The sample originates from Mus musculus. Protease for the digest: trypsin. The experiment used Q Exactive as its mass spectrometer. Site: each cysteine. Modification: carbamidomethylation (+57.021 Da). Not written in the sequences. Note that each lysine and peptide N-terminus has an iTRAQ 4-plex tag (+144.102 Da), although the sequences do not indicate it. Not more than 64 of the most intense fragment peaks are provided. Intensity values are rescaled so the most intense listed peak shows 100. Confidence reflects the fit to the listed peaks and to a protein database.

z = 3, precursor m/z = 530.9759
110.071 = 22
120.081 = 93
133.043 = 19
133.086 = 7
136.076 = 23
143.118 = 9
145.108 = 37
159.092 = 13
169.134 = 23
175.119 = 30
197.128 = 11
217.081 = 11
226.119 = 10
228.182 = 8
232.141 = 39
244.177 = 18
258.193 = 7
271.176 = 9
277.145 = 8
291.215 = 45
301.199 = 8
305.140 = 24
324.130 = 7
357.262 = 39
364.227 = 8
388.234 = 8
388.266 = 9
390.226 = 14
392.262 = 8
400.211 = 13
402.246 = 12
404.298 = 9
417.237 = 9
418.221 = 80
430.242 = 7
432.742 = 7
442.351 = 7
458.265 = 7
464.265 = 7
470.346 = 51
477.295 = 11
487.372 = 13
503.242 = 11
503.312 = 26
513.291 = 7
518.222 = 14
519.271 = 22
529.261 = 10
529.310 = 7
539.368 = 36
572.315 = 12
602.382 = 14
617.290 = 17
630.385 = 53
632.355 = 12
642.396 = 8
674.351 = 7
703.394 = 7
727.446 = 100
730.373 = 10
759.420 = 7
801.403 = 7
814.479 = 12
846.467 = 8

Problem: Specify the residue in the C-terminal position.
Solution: That is arginine (R).

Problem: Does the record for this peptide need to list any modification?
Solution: No reportable modification.

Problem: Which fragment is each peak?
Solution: 120.081 is imm F | 133.043 is imm C(cam) | 145.108 is cleaved tag | 175.119 is y1 | 244.177 is b1 | 271.176 is y2-NH3 | 357.262 is b2 | 364.227 is y7^2+ | 442.351 is a3 | 470.346 is b3 | 727.446 is y7 | 814.479 is y8 | 846.467 is b6-H2O

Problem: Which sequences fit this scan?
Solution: VILCFSPVGSVLR (confidence 99%)

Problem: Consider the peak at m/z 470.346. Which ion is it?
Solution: m/z 470.346 is b3: the first 3 residues (VIL), charge 1+.

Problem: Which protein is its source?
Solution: Dynein axonemal heavy chain 17 (Dnah17, Q69Z23), residues 2911 to 2923.

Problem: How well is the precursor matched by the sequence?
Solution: The expected m/z is 530.9768, making the error -1.7 ppm.

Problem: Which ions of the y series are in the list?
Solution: y1, y7 and y8.